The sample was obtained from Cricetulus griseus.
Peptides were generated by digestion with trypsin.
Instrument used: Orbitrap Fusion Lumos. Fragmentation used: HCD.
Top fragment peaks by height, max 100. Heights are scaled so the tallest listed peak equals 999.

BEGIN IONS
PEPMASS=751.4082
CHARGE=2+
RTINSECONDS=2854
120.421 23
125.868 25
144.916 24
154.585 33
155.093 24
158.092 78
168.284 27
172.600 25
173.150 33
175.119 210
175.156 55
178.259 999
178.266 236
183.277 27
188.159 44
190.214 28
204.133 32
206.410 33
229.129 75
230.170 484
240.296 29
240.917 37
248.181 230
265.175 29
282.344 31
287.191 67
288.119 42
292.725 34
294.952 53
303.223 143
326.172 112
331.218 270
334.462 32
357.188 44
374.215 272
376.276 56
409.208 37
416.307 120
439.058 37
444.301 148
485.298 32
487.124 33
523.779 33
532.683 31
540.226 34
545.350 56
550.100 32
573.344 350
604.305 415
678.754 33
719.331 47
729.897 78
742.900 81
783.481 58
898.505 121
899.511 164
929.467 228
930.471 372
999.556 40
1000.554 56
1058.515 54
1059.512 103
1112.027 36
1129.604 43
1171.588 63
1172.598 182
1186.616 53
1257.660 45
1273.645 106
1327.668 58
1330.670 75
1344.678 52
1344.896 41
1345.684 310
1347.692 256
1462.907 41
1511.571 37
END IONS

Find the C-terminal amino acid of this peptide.
It is arginine (R).

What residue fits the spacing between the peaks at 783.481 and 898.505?
The observed gap, 115.024, agrees with the residue mass of aspartate (D), 115.027.

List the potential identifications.
(tmt)-TLEPLDTEGAAR [99%]

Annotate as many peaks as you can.
m/z 230.17: intact tag
m/z 604.31: y6
m/z 573.34: b3
m/z 374.22: y4
m/z 331.22: b1
m/z 929.47: y9
m/z 175.12: y1
m/z 444.30: b2
m/z 303.22: a1
m/z 898.51: b6
m/z 416.31: a2
m/z 326.17: int. PLD
m/z 158.09: y1-NH3
m/z 229.13: y2-NH3
m/z 1171.59: y11
m/z 783.48: b5
m/z 545.35: a3
m/z 1058.52: y10
m/z 719.33: y7
m/z 357.19: y4-NH3
m/z 288.12: int. TEG
m/z 999.56: b7